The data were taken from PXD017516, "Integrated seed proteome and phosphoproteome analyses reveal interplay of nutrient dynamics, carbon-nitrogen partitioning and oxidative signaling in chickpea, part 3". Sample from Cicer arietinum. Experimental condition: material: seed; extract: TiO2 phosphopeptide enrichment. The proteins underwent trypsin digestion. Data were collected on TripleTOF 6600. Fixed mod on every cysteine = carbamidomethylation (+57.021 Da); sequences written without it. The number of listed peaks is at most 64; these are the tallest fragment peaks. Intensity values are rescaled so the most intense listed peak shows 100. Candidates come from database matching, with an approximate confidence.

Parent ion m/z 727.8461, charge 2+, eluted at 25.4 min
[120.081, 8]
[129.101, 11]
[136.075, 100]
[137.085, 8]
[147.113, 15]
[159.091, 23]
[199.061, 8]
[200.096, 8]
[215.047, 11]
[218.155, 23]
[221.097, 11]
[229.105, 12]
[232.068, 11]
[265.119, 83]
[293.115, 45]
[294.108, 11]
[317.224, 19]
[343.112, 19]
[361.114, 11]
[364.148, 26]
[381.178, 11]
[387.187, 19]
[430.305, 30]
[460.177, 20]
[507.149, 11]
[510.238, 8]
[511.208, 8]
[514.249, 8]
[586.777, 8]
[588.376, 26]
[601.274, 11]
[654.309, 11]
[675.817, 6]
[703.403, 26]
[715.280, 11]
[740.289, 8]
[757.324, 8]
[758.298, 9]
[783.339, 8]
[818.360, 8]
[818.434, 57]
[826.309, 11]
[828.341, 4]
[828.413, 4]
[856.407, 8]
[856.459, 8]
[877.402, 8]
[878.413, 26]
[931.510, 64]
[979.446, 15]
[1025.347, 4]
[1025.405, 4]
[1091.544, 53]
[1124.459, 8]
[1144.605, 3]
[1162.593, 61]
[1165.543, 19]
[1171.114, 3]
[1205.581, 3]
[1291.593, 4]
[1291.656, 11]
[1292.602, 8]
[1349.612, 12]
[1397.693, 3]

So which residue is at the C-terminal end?
K (lysine).

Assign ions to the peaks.
y1+ +K = 147.113, y2+ +A = 218.155, y3+ +V = 317.224, y4+ +L = 430.305, y6+ +GT = 588.376, y7+ +D = 703.403, y8+ +D = 818.434, y9+ +L = 931.510, y10+ +C = 1091.544, y11+ +A = 1162.593, b2+ +YE = 293.115, b3+ +A = 364.148, b9+ = 1025.405, a2+ = 265.119, internal DGTL = 387.187, Y immonium = 136.075

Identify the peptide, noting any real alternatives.
YEACLDDGTLVAK
Confidence in the match: very high, 99%

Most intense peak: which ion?
The signal at m/z 136.075 is annotated Y immonium: the immonium ion of tyrosine.

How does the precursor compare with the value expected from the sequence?
Error in ppm: +1.2 (calculated m/z 727.8452).

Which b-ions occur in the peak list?
b2, b3 and b9.